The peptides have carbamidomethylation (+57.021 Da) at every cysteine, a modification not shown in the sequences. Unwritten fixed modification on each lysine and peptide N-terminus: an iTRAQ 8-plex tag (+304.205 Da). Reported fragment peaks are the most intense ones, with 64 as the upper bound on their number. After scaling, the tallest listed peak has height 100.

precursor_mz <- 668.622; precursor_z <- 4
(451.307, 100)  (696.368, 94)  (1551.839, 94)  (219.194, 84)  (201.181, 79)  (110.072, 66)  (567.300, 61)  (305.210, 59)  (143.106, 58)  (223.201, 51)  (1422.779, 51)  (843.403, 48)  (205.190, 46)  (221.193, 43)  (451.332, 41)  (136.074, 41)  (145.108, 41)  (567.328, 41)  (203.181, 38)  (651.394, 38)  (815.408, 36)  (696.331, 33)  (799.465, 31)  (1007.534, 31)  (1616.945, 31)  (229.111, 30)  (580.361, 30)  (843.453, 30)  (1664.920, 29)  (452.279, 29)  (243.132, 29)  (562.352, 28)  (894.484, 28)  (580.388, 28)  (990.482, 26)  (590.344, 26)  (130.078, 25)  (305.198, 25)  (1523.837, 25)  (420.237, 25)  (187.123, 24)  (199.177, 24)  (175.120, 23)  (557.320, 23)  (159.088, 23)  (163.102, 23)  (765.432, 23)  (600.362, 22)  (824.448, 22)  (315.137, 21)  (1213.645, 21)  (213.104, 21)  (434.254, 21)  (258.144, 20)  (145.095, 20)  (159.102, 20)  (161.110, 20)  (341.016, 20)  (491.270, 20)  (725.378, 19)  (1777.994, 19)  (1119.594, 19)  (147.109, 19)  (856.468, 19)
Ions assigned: y1 +K 451.307; y2 +E 580.361; y3 +A 651.394; y4 +N 765.432; y5 +E 894.484; b1 +F 452.279; b2 +D 567.300; b4 +EF 843.403; b5 +F 990.482; b6 +K 1422.779; b7 +E 1551.839; b8 +L 1664.920; b9 +L 1777.994; y2-H2O 562.352; b8-NH3^2 824.448; a7 1523.837; whole tag 305.210
Ranking:
  FDEFFKELLENAEK - 99%
Mods: only the fixed ones | Calculated monoisotopic mass: 2670.4673 Da | Bond coverage: 12 of 13 | Neutral mass: 2670.459 Da

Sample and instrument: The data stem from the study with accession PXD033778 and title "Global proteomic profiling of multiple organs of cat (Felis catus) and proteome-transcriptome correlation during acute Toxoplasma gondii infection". The biological source of the sample is Felis catus. Proteins were digested with trypsin. The measurements were made on TripleTOF 5600.